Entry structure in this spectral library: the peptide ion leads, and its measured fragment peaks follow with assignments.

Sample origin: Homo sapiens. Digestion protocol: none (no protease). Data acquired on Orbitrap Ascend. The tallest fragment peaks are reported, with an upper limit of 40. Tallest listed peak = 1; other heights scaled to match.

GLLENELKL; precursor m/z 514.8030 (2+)
    (120.081 m/z, 0.02)
    (129.102 m/z, 0.07)
    (132.102 m/z, 0.07) [y1+]
    (133.086 m/z, 0.10)
    (136.076 m/z, 0.04)
    (143.118 m/z, 0.11) [a2+]
    (155.071 m/z, 0.03)
    (159.092 m/z, 0.04)
    (171.149 m/z, 0.07)
    (177.112 m/z, 0.03)
    (215.139 m/z, 0.02)
    (231.171 m/z, 0.14)
    (243.135 m/z, 0.04)
    (260.197 m/z, 0.06) [y2+]
    (316.187 m/z, 0.04)
    (326.171 m/z, 0.02)
    (397.281 m/z, 0.03)
    (421.683 m/z, 0.02)
    (486.220 m/z, 0.02)
    (501.312 m/z, 0.02)
    (512.321 m/z, 0.02)
    (581.343 m/z, 0.05)
    (599.353 m/z, 0.08)
    (616.367 m/z, 0.09) [y5+]
    (644.410 m/z, 0.08)
    (670.427 m/z, 0.08)
    (680.411 m/z, 0.03)
    (695.352 m/z, 0.05)
    (698.420 m/z, 0.51)
    (713.361 m/z, 0.05)
    (727.399 m/z, 0.03) [y6-H2O+]
    (745.410 m/z, 0.14) [y6+]
    (769.494 m/z, 0.24)
    (797.489 m/z, 1.00)
    (813.464 m/z, 0.06)
    (830.491 m/z, 0.19)
    (858.494 m/z, 0.21) [y7+]
    (868.562 m/z, 0.07)
    (896.558 m/z, 0.23)
    (1028.432 m/z, 0.08)
Confidence: 0.99

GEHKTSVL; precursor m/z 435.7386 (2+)
    (110.071 m/z, 1.00) [imm. H]
    (120.081 m/z, 0.09)
    (129.102 m/z, 0.17)
    (132.102 m/z, 0.10) [y1+]
    (141.066 m/z, 0.11)
    (141.102 m/z, 0.08)
    (155.082 m/z, 0.12)
    (159.077 m/z, 0.09) [a2+]
    (179.093 m/z, 0.09)
    (187.072 m/z, 0.09) [b2+]
    (197.104 m/z, 0.21)
    (201.087 m/z, 0.08)
    (263.161 m/z, 0.11)
    (266.161 m/z, 0.10)
    (306.682 m/z, 0.09)
    (318.676 m/z, 0.09)
    (324.131 m/z, 0.11) [b3+]
    (338.675 m/z, 0.09)
    (356.194 m/z, 0.36)
    (361.187 m/z, 0.09) [b7-H2O++]
    (370.191 m/z, 0.13) [b7++]
    (397.212 m/z, 0.12)
    (400.175 m/z, 0.08)
    (418.184 m/z, 0.11)
    (429.882 m/z, 0.08)
    (445.262 m/z, 0.30)
    (452.226 m/z, 0.08) [b4+]
    (529.343 m/z, 0.07)
    (543.283 m/z, 0.09)
    (543.326 m/z, 0.41)
    (543.784 m/z, 0.13)
    (547.347 m/z, 0.08) [y5+]
    (622.295 m/z, 0.12) [b6-H2O+]
    (684.406 m/z, 0.40) [y6+]
    (693.367 m/z, 0.39)
    (721.364 m/z, 0.10) [b7-H2O+]
    (739.372 m/z, 0.11) [b7+]
    (743.409 m/z, 0.08)
    (852.457 m/z, 0.26)
    (870.462 m/z, 0.46)
Confidence: 0.95

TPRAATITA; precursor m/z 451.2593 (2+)
    (129.102 m/z, 0.02)
    (173.092 m/z, 0.09) [y2-H2O+]
    (187.108 m/z, 0.02)
    (187.144 m/z, 0.05) [TI-CO internal]
    (191.103 m/z, 0.43) [y2+]
    (201.087 m/z, 0.01)
    (215.139 m/z, 0.03) [TI internal]
    (286.175 m/z, 0.02) [y3-H2O+]
    (381.213 m/z, 0.02)
    (469.290 m/z, 0.02) [a5+]
    (472.325 m/z, 0.02)
    (497.284 m/z, 0.09) [b5+]
    (522.268 m/z, 0.02)
    (526.310 m/z, 0.02)
    (536.293 m/z, 0.02)
    (554.302 m/z, 0.09)
    (570.336 m/z, 0.06) [a6+]
    (580.321 m/z, 0.22) [b6-H2O+]
    (597.346 m/z, 0.02)
    (598.331 m/z, 0.52) [b6+]
    (600.419 m/z, 0.01)
    (610.371 m/z, 0.03) [PRAATI internal]
    (639.394 m/z, 0.14)
    (656.373 m/z, 0.02)
    (665.411 m/z, 0.06)
    (667.389 m/z, 0.19)
    (681.369 m/z, 0.05)
    (683.421 m/z, 0.57) [a7+]
    (693.405 m/z, 0.12) [b7-H2O+]
    (699.380 m/z, 0.05)
    (701.467 m/z, 0.08)
    (711.416 m/z, 1.00) [b7+]
    (766.457 m/z, 0.03)
    (768.438 m/z, 0.08)
    (776.442 m/z, 0.03)
    (784.469 m/z, 0.02) [a8+]
    (794.452 m/z, 0.11) [b8-H2O+]
    (812.464 m/z, 0.23) [b8+]
    (883.497 m/z, 0.10)
    (901.536 m/z, 0.08)
Confidence: 0.99

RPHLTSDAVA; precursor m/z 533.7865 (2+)
    (121.065 m/z, 0.03)
    (129.102 m/z, 0.02)
    (136.076 m/z, 0.05)
    (182.081 m/z, 0.02)
    (187.144 m/z, 0.01) [LT-CO internal]
    (189.124 m/z, 0.03) [y2+]
    (195.113 m/z, 0.01)
    (201.087 m/z, 0.01)
    (215.139 m/z, 0.01) [LT internal]
    (221.085 m/z, 0.06)
    (225.043 m/z, 0.02)
    (239.106 m/z, 0.04)
    (254.162 m/z, 0.07) [b2+]
    (281.052 m/z, 0.01)
    (295.104 m/z, 0.01)
    (303.180 m/z, 0.01) [b5++]
    (327.087 m/z, 0.01)
    (391.222 m/z, 0.01) [b3+]
    (430.723 m/z, 0.02) [b8-H2O++]
    (455.639 m/z, 0.01)
    (466.261 m/z, 0.01)
    (468.117 m/z, 0.01)
    (485.144 m/z, 0.02)
    (489.763 m/z, 0.02)
    (504.304 m/z, 0.02) [b4+]
    (554.259 m/z, 0.02)
    (625.295 m/z, 0.02)
    (789.400 m/z, 0.05) [b7-H2O+]
    (807.411 m/z, 0.58) [b7+]
    (810.400 m/z, 0.01)
    (847.228 m/z, 0.01)
    (850.454 m/z, 0.09) [a8+]
    (858.278 m/z, 0.01)
    (860.436 m/z, 0.01) [b8-H2O+]
    (878.449 m/z, 1.00) [b8+]
    (891.221 m/z, 0.02)
    (949.525 m/z, 0.07) [a9+]
    (977.517 m/z, 0.07) [b9+]
    (1003.506 m/z, 0.01)
    (1066.599 m/z, 0.09)
Confidence: 0.99